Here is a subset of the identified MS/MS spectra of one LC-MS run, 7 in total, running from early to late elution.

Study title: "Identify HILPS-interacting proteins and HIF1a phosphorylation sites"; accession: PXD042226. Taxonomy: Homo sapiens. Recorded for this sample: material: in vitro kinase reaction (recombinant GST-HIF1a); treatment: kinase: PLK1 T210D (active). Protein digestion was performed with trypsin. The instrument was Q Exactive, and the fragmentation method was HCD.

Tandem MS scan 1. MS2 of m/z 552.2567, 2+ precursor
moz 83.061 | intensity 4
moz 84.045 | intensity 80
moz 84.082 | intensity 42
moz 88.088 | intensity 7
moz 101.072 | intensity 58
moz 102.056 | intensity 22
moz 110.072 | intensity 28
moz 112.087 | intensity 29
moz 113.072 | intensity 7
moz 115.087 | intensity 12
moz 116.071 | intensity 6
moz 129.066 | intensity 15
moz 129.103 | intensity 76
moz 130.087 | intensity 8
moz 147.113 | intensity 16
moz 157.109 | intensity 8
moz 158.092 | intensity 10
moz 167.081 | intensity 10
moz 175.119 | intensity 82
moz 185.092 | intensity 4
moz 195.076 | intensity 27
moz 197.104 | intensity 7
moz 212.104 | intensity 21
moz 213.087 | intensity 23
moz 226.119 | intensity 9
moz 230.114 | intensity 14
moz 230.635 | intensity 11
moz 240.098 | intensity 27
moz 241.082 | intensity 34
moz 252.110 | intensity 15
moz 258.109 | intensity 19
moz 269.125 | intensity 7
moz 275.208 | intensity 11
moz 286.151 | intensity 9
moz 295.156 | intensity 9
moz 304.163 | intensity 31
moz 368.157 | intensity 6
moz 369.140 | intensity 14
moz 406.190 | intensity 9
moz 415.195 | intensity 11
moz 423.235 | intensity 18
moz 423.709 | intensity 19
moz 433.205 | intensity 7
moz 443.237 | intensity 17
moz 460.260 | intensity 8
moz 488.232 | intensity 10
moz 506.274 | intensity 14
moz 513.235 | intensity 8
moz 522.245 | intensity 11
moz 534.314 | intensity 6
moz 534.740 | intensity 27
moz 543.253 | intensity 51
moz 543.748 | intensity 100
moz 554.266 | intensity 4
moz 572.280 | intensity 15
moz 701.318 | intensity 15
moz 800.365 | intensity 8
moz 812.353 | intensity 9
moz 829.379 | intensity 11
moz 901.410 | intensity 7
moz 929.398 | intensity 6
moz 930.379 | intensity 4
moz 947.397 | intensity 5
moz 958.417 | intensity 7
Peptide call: QEQEERER
P(correct): 0.99
Mods: none | Intensity explained: 60% | Order not fixed by the main ion series: Q3-E4
Peak annotations: 84.045 imm. E-H2O, 101.072 a1, 102.056 imm. E, 112.087 imm. R-NH3, 157.109 y1-H2O, 158.092 y1-NH3, 175.119 y1, 230.114 a2, 240.098 b2-H2O, 241.082 b2-NH3, 258.109 b2, 286.151 y2-H2O, 295.156 y4(2+), 304.163 y2, 368.157 b3-H2O, 369.140 b3-NH3, 415.195 y6-NH3(2+), 423.709 y6(2+), 443.237 y3-NH3, 460.260 y3, 488.232 y7(2+), 543.253 precursor-H2O(2+), 543.748 precursor-NH3(2+), 572.280 y4-NH3, 701.318 y5-NH3, 800.365 b6, 829.379 y6-NH3, 901.410 a7, 929.398 b7, 958.417 y7-NH3

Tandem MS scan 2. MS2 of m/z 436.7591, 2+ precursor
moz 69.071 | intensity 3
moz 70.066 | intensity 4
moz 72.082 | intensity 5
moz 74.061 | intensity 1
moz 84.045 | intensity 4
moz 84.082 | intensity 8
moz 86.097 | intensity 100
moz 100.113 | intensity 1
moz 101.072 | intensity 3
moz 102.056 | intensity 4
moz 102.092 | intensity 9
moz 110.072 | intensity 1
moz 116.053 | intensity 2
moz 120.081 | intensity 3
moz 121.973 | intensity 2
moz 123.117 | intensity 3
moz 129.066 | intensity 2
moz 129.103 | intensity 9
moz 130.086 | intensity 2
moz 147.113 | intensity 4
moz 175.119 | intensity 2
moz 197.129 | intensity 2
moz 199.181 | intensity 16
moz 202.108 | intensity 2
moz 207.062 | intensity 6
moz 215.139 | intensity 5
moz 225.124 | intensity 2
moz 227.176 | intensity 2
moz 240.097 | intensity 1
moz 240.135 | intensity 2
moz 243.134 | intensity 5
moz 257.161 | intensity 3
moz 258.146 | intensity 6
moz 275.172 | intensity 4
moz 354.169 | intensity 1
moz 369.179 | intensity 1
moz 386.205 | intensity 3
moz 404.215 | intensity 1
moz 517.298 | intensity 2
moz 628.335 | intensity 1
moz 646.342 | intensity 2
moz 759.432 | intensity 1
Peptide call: IIELEQK
P(correct): 0.99
Mods: none | Intensity explained: 79% | Order not fixed by the main ion series: none
Peak annotations: 84.045 imm. E-H2O, 84.082 imm. K-NH3, 86.097 imm. L/I, 101.072 imm. Q, 102.056 imm. E, 129.103 y1-H2O, 130.086 y1-NH3, 147.113 y1, 199.181 a2, 215.139 int IE-CO, 225.124 int IE-H2O, 227.176 b2, 243.134 int IE, 257.161 y2-H2O, 258.146 y2-NH3, 275.172 y2, 386.205 y3-H2O, 404.215 y3, 517.298 y4, 628.335 y5-H2O, 646.342 y5, 759.432 y6

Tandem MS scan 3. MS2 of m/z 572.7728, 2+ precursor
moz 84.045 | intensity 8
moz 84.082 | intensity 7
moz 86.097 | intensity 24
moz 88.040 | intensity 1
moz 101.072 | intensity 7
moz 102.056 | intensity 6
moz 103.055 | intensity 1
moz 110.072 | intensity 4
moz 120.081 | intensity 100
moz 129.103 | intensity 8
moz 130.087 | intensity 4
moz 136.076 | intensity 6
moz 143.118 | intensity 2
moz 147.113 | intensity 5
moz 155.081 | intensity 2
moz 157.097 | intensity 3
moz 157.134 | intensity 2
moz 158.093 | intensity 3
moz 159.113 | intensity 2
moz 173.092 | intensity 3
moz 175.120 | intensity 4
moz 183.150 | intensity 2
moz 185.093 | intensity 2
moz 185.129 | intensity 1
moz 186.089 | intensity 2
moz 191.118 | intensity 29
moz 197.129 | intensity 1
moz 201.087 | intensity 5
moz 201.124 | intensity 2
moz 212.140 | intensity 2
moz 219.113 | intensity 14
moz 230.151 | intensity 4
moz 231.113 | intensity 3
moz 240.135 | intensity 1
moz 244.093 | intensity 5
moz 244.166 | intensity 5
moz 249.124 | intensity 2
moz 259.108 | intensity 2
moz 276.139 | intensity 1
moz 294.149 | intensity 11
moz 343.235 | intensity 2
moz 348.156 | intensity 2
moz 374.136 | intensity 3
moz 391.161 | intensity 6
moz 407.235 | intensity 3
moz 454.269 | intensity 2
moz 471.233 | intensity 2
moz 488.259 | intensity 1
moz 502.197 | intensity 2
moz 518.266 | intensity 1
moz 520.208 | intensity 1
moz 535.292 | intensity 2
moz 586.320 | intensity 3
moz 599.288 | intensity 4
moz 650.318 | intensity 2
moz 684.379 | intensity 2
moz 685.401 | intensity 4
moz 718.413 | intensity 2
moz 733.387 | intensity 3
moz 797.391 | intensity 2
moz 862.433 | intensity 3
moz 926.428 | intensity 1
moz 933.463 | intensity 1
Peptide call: FAEFDQIM(ox)K
P(correct): 0.99
Mods: oxidation on M8 | Intensity explained: 79% | Order not fixed by the main ion series: F1-A2
Peak annotations: 84.045 imm. E-H2O, 84.082 imm. K-NH3, 86.097 imm. L/I, 88.040 imm. D, 101.072 imm. Q, 102.056 imm. E, 120.081 imm. F, 129.103 y1-H2O, 130.087 y1-NH3, 147.113 y1, 173.092 int AE-CO, 191.118 a2, 201.087 int AE, 219.113 b2, 230.151 y2-CH4SO, 244.093 int DQ, 276.139 y2-H2O, 294.149 y2, 343.235 y3-CH4SO, 348.156 b3, 391.161 int FDQ, 407.235 y3, 518.266 y4-NH3, 520.208 int EFDQ, 535.292 y4, 586.320 y5-CH4SO, 650.318 y5, 733.387 y6-CH4SO, 797.391 y6, 862.433 y7-CH4SO, 926.428 y7, 933.463 y8-CH4SO

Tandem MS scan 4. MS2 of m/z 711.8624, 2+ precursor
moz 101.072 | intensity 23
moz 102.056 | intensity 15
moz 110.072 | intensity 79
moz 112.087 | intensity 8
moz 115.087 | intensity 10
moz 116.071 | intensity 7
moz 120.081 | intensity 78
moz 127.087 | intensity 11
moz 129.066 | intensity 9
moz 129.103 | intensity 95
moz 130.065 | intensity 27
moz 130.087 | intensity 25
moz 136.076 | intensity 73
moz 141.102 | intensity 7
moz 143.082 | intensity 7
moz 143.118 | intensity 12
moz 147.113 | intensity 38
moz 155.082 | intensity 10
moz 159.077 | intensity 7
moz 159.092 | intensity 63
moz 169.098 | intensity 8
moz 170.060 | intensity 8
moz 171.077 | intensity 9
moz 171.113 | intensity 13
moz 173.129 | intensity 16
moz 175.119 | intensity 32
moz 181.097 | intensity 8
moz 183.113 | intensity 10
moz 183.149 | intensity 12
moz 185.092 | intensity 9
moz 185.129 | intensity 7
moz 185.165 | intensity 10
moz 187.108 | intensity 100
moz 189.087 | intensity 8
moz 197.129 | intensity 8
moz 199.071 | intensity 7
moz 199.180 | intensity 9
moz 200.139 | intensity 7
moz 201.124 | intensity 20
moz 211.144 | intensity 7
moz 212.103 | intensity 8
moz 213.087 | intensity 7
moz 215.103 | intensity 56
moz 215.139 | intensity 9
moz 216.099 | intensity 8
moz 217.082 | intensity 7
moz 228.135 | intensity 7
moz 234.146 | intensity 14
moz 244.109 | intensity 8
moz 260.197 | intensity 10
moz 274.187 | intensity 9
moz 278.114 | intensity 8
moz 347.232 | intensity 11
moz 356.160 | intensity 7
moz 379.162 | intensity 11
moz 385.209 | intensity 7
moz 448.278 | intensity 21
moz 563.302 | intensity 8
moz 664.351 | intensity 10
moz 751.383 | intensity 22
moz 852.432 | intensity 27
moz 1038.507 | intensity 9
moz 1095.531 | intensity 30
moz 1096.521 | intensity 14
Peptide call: DVIGWTSTDTSLK
P(correct): 0.99
Mods: none | Intensity explained: 43% | Order not fixed by the main ion series: D1-V2
Peak annotations: 129.103 y1-H2O, 130.087 y1-NH3, 147.113 y1, 159.092 imm. W, 187.108 a2, 215.103 b2, 260.197 y2, 347.232 y3, 385.209 b4, 448.278 y4, 563.302 y5, 664.351 y6, 751.383 y7, 852.432 y8, 1038.507 y9, 1095.531 y10

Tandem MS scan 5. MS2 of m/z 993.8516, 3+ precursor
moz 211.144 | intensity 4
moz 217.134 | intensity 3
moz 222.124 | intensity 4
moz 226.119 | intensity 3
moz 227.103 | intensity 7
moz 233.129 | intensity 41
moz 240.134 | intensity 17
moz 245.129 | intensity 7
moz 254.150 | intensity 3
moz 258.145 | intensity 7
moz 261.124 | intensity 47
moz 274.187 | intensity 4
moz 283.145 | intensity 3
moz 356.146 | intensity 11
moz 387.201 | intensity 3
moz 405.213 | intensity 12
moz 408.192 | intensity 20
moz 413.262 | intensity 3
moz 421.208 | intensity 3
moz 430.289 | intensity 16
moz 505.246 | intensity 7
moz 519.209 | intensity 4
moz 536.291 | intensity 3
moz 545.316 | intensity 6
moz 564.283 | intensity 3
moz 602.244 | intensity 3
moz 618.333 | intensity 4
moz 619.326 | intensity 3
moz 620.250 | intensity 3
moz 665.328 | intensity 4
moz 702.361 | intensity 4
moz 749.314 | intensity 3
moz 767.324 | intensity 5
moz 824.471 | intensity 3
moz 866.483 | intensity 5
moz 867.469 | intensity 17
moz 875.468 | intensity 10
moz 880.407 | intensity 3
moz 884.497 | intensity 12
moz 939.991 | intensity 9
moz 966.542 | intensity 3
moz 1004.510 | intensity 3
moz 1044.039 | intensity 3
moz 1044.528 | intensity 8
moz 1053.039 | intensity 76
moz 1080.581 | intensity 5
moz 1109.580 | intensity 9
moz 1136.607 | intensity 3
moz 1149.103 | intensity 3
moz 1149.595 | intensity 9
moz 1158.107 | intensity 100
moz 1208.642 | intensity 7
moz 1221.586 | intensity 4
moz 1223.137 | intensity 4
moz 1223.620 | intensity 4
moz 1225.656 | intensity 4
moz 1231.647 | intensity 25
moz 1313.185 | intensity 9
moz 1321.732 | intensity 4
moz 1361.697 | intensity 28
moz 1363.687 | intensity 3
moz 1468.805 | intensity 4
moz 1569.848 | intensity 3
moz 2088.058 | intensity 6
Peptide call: EKPYFPIPEEYTFIQNVPLEDRVR
P(correct): 0.99
Mods: none | Intensity explained: 89% | Order not fixed by the main ion series: E1-K2, E10-I14, Q15-V17, P18-E20, V23-R24
Peak annotations: 211.144 int PI, 217.134 int FP-CO, 227.103 int PE, 233.129 int PY-CO, 240.134 b2-H2O, 245.129 int FP, 258.145 b2, 261.124 int PY, 274.187 y2, 356.146 int PEE, 408.192 int PYF, 413.262 y3-NH3, 430.289 y3, 505.246 int PYFP, 519.209 int PEEY, 536.291 int KPYF, 545.316 y4, 618.333 int PYFPI, 665.328 b5, 767.324 int PEEYTF, 866.483 y7-H2O, 867.469 y7-NH3, 875.468 b7, 884.497 y7, 939.991 y15(2+), 966.542 y8-NH3, 1004.510 y16(2+), 1044.039 y17-H2O(2+), 1044.528 y17-NH3(2+), 1053.039 y17(2+), 1080.581 y9-NH3, 1109.580 y18(2+), 1149.103 y19-H2O(2+), 1149.595 y19-NH3(2+), 1158.107 y19(2+), 1208.642 y10-NH3, 1223.137 y20-NH3(2+), 1225.656 y10, 1231.647 y20(2+), 1313.185 y21(2+), 1321.732 y11-NH3, 1361.697 y22(2+), 1468.805 y12-NH3, 1569.848 y13-NH3, 2088.058 y17-NH3

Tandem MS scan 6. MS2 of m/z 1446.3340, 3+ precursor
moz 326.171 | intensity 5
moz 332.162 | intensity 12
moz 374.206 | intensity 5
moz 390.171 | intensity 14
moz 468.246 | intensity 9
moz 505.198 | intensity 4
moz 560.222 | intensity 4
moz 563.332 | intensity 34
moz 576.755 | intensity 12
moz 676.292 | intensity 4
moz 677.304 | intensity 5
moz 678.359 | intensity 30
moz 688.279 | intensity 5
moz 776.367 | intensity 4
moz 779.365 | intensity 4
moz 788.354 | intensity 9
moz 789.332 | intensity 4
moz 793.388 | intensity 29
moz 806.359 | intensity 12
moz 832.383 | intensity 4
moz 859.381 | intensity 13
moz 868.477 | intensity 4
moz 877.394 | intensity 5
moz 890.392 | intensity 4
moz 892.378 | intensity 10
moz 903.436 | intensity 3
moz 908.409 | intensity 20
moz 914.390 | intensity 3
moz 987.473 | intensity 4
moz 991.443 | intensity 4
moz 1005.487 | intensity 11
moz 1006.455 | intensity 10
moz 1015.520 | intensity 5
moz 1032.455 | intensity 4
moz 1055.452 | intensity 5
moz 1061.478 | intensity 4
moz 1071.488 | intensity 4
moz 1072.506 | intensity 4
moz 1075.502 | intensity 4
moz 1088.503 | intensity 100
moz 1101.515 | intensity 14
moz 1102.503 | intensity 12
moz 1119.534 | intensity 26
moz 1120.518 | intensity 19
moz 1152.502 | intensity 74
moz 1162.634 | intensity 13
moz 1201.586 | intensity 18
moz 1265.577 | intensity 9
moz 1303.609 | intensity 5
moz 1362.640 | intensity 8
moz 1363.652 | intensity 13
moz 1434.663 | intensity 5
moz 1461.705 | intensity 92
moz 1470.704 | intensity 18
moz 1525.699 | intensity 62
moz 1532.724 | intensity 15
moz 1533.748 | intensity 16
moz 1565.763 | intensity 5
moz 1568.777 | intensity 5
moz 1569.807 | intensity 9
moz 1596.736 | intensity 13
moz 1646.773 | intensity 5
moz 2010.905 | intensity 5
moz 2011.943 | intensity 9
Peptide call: LFAEDTEAKNPFSTQDTDLDLEM(ox)LAPYIPM(ox)DDDFQLR
P(correct): 0.90
Mods: oxidation on M23 and oxidation on M30 | Intensity explained: 77% | Order not fixed by the main ion series: L1-T6, P11-F12, S13-T14, Q15-D18, L19-L24, P26-Y27, F34-R37
Peak annotations: 332.162 int PFS, 374.206 int PYI, 390.171 int LEM(ox), 505.198 int DLEM(ox), 563.332 y4, 576.755 y9(2+), 676.292 int PFSTQD, 677.304 b6, 678.359 y5, 776.367 b14(2+), 788.354 b7-H2O, 793.388 y6, 806.359 b7, 859.381 b8-H2O, 877.394 b8, 890.392 y7-H2O, 908.409 y7, 987.473 b9-H2O, 991.443 y8-CH4SO, 1005.487 b9, 1055.452 y8, 1088.503 y9-CH4SO, 1101.515 b10-H2O, 1102.503 b10-NH3, 1119.534 b10, 1152.502 y9, 1201.586 y10-CH4SO, 1265.577 y10, 1363.652 b12, 1461.705 y12-CH4SO, 1525.699 y12, 1533.748 b14-H2O, 1596.736 y13, 2010.905 b18

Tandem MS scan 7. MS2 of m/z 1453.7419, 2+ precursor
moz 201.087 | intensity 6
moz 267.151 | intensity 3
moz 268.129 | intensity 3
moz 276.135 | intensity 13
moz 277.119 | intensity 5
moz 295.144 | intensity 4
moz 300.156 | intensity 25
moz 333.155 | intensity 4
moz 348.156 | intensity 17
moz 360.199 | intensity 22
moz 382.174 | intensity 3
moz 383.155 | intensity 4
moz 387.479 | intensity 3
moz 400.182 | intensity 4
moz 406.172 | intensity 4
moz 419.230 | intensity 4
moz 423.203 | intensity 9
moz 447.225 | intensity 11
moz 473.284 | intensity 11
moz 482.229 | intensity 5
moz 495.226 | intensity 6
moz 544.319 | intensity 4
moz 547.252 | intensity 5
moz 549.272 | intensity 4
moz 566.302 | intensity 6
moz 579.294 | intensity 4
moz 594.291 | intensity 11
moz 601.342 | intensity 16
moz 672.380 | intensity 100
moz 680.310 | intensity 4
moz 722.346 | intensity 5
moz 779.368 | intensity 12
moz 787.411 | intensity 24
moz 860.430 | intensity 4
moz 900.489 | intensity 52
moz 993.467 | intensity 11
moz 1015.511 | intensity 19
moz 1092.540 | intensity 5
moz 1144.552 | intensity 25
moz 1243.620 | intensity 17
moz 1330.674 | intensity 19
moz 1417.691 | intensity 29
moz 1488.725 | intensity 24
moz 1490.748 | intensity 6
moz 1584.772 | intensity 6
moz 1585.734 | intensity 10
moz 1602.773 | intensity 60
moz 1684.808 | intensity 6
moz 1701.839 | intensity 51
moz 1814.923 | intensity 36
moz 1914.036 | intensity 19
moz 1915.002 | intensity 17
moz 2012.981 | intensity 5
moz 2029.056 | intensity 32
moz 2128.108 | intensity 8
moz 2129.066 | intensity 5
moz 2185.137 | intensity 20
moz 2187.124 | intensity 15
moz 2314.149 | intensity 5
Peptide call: VAEFFQGVDVIVNASSVEDIDAGAIGQR
P(correct): 0.99
Mods: none | Intensity explained: 83% | Order not fixed by the main ion series: V1-E3, V8-D9, G26-R28
Peak annotations: 201.087 int AE, 267.151 int FF-CO, 276.135 int FQ, 277.119 int EF, 295.144 int FF, 300.156 b3, 333.155 int FQG, 348.156 int AEF, 360.199 y3, 400.182 int QGVD, 419.230 a4, 423.203 int FFQ, 447.225 b4, 473.284 y4, 495.226 int AEFF, 544.319 y5, 594.291 b5, 601.342 y6, 672.380 y7, 722.346 b6, 779.368 b7, 787.411 y8, 860.430 b8-H2O, 900.489 y9, 993.467 b9, 1015.511 y10, 1092.540 b10, 1144.552 y11, 1243.620 y12, 1330.674 y13, 1417.691 y14, 1488.725 y15, 1584.772 y16-H2O, 1585.734 y16-NH3, 1602.773 y16, 1684.808 y17-NH3, 1701.839 y17, 1814.923 y18, 2128.108 y21, 2185.137 y22